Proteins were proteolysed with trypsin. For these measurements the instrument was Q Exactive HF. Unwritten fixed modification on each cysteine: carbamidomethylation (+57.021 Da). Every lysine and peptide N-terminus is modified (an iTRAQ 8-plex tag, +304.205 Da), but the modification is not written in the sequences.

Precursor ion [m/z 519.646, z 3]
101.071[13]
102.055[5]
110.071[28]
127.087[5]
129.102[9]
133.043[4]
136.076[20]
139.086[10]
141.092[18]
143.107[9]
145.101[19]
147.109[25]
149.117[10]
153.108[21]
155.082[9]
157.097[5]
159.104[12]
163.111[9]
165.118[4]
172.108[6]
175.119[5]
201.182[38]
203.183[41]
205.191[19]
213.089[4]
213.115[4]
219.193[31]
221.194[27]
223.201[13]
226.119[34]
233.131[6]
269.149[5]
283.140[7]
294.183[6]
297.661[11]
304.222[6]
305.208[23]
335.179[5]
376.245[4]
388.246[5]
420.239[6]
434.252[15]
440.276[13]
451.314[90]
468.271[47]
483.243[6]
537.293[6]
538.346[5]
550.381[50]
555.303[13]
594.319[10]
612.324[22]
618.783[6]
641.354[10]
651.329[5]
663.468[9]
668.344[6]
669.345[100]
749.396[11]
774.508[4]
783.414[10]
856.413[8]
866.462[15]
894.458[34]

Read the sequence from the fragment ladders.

In neutral form, the 3+ precursor at m/z 519.646 has a mass of 1555.916 Da.

The y-ion series, read from the C-terminus, with a start of 19.018 (water plus a proton):
y1 451.314: +432.296 = K(+304.21)
y2 550.381: +99.067 = V
y3 663.468: +113.087 = L/I
Gap from the last y ion to MH+: 893.46 = an open gap

b ions read from the N-terminal end; the starting point is a proton (1.007):
b1 468.271: +467.264 = Y with the terminal +304.21
b2 555.303: +87.032 = S
b3 612.324: +57.021 = G
b4 669.345: +57.021 = G
b6 894.458: +225.113 = perhaps P + Q (order unknown)
Mass difference, last b ion to MH+ minus H2O: 644.45 = an open gap

So far the sequence reads YSGG{225.113}LVK, with masses in place of the unread parts. Read L as L or I.

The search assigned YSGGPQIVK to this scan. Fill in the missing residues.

225.113 = PQ (calculated 225.111)
Its calculated mass is 1555.918 Da, and the precursor gives 1555.916.

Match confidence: 99%
Fragment ions: 101.071 -> immonium Q, 136.076 -> immonium Y, 155.082 -> int GP, 283.140 -> int GPQ, 305.208 -> intact tag, 440.276 -> a1, 451.314 -> y1, 468.271 -> b1, 537.293 -> b2-H2O, 550.381 -> y2, 555.303 -> b2, 594.319 -> b3-H2O, 612.324 -> b3, 641.354 -> a4, 651.329 -> b4-H2O, 663.468 -> y3, 669.345 -> b4, 866.462 -> a6, 894.458 -> b6